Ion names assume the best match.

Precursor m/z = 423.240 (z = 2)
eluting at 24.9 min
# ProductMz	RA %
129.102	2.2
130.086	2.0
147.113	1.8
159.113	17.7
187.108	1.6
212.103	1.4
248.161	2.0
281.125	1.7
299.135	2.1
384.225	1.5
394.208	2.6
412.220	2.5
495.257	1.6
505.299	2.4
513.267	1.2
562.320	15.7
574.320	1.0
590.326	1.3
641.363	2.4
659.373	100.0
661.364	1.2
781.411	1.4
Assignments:
y1 147.113
y2 248.161
y5 505.299
y6 562.320
y7 659.373
b2 187.108
y1-18 129.102
y1-17 130.086
y7-18 641.363
a2 159.113
int PGG 212.103
int PGGS 299.135
int PGGSI 412.220
int PGGSIT 513.267
Sequence: SVPGGSITK (prob. 0.99)
Modified residues: none
Elemental formula: C36H64N10O13
Calculated mass: 844.4654 Da
Matched intensity: 93%
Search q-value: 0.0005
Protein: Nuclear receptor corepressor 2 (NCOR2, Q9Y618)
Protein positions: 1202-1210

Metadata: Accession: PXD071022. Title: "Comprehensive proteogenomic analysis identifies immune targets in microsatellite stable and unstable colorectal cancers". Sample species: Homo sapiens. The sample: material: primary tumor tissue (colon); clinical group: gastrointestinal stromal tumor; extract: HLA class I peptides (W6/32 immunoprecipitation). There was no protease digestion in this experiment. Data were collected on Orbitrap Ascend.